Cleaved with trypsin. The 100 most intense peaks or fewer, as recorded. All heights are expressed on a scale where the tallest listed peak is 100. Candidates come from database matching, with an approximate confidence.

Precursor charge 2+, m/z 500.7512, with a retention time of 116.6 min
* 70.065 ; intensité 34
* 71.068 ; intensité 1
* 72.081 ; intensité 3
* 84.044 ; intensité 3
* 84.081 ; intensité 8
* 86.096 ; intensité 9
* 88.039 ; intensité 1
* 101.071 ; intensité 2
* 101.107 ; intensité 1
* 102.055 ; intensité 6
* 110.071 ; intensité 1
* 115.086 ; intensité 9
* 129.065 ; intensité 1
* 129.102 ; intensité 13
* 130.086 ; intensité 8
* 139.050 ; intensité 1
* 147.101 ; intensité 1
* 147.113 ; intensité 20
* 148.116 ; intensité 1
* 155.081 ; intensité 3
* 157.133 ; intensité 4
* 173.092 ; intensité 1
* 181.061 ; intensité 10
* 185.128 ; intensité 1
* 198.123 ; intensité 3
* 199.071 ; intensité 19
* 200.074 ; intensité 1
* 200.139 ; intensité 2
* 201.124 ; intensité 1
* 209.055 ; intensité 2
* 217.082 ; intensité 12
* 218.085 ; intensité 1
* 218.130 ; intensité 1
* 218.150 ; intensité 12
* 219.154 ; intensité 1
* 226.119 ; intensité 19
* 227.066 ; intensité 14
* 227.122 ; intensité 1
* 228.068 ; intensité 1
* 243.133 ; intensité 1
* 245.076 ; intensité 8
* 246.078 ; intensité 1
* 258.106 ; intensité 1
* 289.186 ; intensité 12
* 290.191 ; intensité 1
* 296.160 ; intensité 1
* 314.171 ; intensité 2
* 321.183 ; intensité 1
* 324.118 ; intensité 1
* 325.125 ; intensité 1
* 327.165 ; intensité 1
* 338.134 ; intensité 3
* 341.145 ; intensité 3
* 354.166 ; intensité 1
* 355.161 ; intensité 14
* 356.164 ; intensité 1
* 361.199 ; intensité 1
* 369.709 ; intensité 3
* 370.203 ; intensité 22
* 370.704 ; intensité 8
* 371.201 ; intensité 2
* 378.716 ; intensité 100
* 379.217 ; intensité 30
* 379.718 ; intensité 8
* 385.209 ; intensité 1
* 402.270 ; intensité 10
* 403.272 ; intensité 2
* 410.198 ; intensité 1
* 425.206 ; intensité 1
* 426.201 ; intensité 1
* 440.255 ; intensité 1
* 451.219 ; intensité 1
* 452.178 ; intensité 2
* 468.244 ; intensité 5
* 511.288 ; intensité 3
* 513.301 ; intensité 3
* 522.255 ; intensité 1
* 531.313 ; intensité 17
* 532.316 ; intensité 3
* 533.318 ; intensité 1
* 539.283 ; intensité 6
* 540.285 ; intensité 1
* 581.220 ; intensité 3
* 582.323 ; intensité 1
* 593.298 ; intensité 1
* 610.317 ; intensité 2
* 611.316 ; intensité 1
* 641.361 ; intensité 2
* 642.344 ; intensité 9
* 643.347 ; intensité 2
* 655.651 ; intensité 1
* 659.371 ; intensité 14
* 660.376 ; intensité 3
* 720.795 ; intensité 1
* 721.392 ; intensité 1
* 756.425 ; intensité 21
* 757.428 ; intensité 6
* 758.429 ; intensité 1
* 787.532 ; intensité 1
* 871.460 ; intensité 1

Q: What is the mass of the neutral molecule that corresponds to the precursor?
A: A neutral mass of 999.488 Da follows from (m/z − 1.00728) × 2.

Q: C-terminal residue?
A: Lysine (K).

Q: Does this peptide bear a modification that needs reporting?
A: No, none.

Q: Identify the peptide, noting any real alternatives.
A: EDPQELAAK, 0.99

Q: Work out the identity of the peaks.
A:
m/z 70.07: P immonium
m/z 71.07: P immonium iso1
m/z 84.04: E-H2O immonium
m/z 84.08: K-NH3 immonium
m/z 86.10: L/I immonium
m/z 88.04: D immonium
m/z 101.07: Q immonium
m/z 101.11: K immonium
m/z 102.06: a1
m/z 129.10: y1-H2O
m/z 130.09: y1-NH3
m/z 147.11: y1
m/z 148.12: y1 iso1
m/z 157.13: int LA-CO
m/z 185.13: int LA
m/z 198.12: int PQ-CO
m/z 200.14: y2-H2O
m/z 201.12: y2-NH3
m/z 217.08: a2
m/z 218.09: a2 iso1
m/z 218.15: y2
m/z 219.15: y2 iso1
m/z 226.12: int PQ
m/z 227.07: b2-H2O
m/z 227.12: int PQ iso1
m/z 228.07: b2-H2O iso1
m/z 243.13: int EL
m/z 245.08: b2
m/z 246.08: b2 iso1
m/z 289.19: y3
m/z 290.19: y3 iso1
m/z 296.16: int ELA-H2O
m/z 314.17: int ELA
m/z 321.18: y6-H2O++
m/z 324.12: b3-H2O
m/z 341.15: int DPQ
m/z 355.16: int PQE
m/z 356.16: int PQE iso1
m/z 369.71: y7-H2O++
m/z 370.20: y7-NH3++
m/z 370.70: y7-NH3++ iso1
m/z 378.72: y7++
m/z 379.22: y7++ iso1
m/z 379.72: y7++ iso2
m/z 385.21: int ELAA
m/z 402.27: y4
m/z 403.27: y4 iso1
m/z 452.18: b4-H2O
m/z 468.24: int PQEL
m/z 513.30: y5-H2O
m/z 531.31: y5
m/z 532.32: y5 iso1
m/z 533.32: y5 iso2
m/z 539.28: int PQELA
m/z 540.29: int PQELA iso1
m/z 581.22: b5-H2O
m/z 610.32: int PQELAA
m/z 611.32: int PQELAA iso1
m/z 641.36: y6-H2O
m/z 642.34: y6-NH3
m/z 643.35: y6-NH3 iso1
m/z 659.37: y6
m/z 660.38: y6 iso1
m/z 756.43: y7
m/z 757.43: y7 iso1
m/z 758.43: y7 iso2

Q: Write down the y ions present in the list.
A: y1, y2, y3, y4, y5, y6 and y7.